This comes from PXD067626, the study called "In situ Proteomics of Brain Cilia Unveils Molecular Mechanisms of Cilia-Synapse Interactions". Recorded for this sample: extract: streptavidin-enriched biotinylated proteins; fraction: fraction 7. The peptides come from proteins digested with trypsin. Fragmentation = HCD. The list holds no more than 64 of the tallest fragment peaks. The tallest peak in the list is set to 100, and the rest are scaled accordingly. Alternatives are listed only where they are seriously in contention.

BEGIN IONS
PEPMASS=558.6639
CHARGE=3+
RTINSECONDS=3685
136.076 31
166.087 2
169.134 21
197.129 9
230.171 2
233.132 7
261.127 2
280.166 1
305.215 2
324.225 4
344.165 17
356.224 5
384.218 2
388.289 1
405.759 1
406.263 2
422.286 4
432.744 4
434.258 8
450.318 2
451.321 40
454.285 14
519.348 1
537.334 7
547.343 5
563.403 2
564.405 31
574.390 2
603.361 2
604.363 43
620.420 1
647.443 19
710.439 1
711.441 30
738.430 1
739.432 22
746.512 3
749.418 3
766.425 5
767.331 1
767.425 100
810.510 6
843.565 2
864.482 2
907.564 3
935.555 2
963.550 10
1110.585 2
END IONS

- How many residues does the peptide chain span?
  Peptide length = 9 residues.

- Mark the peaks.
  y_1 +K(+304.21) at 451.32; y_2 +I at 564.41; y_3 +M(+15.99) at 711.44; y_3++ at 356.22; y_4 +V at 810.51; y_4++ at 405.76; y_5 +P at 907.56; y_5++ at 454.29; b_1 +(+304.21)-E at 434.26; b_2 +I at 547.34; b_3 +G at 604.36; b_4 +Y at 767.43; b_5 +P at 864.48; b_6 +V at 963.55; b_7 +M(+15.99) at 1110.59; y_3-CH4SO at 647.44; y_3-CH4SO++ at 324.23; y_4-CH4SO at 746.51; y_5-CH4SO at 843.57; y_5-CH4SO++ at 422.29; b_4-H2O at 749.42; a_1 at 406.26; a_2 at 519.35; a_4 at 739.43; a_6 at 935.56; prec-CH4SO+++ at 537.33; PV-CO internal at 169.13; PV internal at 197.13; M(+15.99)I-CO internal at 233.13; M(+15.99)I internal at 261.13; PVM(+15.99) internal at 344.17; imm. Y at 136.08; intact tag at 305.22

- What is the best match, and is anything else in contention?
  {"(+304.21)-EIGYPVM(+15.99)IK(+304.21)": "99%"}

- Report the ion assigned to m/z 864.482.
  m/z 864.482 is b_5: the first 5 residues (EIGYP), charge 1+.

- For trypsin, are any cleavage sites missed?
  Zero.

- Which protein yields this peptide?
  Propionyl-CoA carboxylase alpha chain, mitochondrial (Pcca, Q91ZA3), residues 207 to 215.

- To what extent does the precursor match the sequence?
  The computed m/z is 558.6646; the error is therefore -1.2 ppm.